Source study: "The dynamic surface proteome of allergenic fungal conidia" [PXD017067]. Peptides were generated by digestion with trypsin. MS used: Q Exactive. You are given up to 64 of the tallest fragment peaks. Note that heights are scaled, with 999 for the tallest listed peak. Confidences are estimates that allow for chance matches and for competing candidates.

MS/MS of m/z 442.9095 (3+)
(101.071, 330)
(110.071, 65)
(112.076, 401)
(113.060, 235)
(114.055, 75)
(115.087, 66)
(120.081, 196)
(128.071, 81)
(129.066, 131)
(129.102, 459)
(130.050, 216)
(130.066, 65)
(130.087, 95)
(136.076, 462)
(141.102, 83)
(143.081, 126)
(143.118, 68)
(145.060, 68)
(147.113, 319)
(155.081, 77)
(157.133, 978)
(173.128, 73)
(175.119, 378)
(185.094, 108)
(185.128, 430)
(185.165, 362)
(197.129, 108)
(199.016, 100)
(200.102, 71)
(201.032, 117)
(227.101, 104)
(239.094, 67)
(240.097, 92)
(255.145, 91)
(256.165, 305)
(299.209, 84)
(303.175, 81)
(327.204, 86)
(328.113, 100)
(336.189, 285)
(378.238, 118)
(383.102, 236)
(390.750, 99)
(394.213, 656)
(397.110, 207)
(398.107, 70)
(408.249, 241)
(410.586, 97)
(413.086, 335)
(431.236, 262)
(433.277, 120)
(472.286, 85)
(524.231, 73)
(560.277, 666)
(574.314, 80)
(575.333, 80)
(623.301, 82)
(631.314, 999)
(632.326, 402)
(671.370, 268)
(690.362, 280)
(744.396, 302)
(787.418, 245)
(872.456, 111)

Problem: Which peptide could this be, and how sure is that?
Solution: ALAAQQLAEQQR (0.99)

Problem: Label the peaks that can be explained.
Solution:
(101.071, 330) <immonium Q>
(110.071, 65) <n/a>
(112.076, 401) <n/a>
(113.060, 235) <n/a>
(114.055, 75) <n/a>
(115.087, 66) <n/a>
(120.081, 196) <n/a>
(128.071, 81) <n/a>
(129.066, 131) <n/a>
(129.102, 459) <n/a>
(130.050, 216) <n/a>
(130.066, 65) <n/a>
(130.087, 95) <n/a>
(136.076, 462) <n/a>
(141.102, 83) <n/a>
(143.081, 126) <n/a>
(143.118, 68) <n/a>
(145.060, 68) <n/a>
(147.113, 319) <n/a>
(155.081, 77) <n/a>
(157.133, 978) <a2>
(173.128, 73) <n/a>
(175.119, 378) <y1>
(185.094, 108) <n/a>
(185.128, 430) <b2>
(185.165, 362) <n/a>
(197.129, 108) <n/a>
(199.016, 100) <n/a>
(200.102, 71) <n/a>
(201.032, 117) <n/a>
(227.101, 104) <n/a>
(239.094, 67) <n/a>
(240.097, 92) <n/a>
(255.145, 91) <n/a>
(256.165, 305) <b3>
(299.209, 84) <a4>
(303.175, 81) <y2>
(327.204, 86) <b4>
(328.113, 100) <n/a>
(336.189, 285) <n/a>
(378.238, 118) <n/a>
(383.102, 236) <n/a>
(390.750, 99) <n/a>
(394.213, 656) <n/a>
(397.110, 207) <n/a>
(398.107, 70) <n/a>
(408.249, 241) <n/a>
(410.586, 97) <n/a>
(413.086, 335) <n/a>
(431.236, 262) <y3>
(433.277, 120) <n/a>
(472.286, 85) <n/a>
(524.231, 73) <n/a>
(560.277, 666) <y4>
(574.314, 80) <n/a>
(575.333, 80) <n/a>
(623.301, 82) <n/a>
(631.314, 999) <y5>
(632.326, 402) <n/a>
(671.370, 268) <n/a>
(690.362, 280) <n/a>
(744.396, 302) <y6>
(787.418, 245) <n/a>
(872.456, 111) <y7>

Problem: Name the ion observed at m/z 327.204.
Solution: The peak at m/z 327.204 is the ion b4, which here means the first 4 residues (ALAA), charge 1+.

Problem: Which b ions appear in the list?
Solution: b2, b3 and b4.

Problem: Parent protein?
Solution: 40S ribosomal protein S3 (AFUA_1G05630, Q4WJK8, Aspergillus fumigatus), residues 234 to 245.

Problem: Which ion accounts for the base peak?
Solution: That peak, m/z 631.314, is y5: the last 5 residues (AEQQR), charge 1+.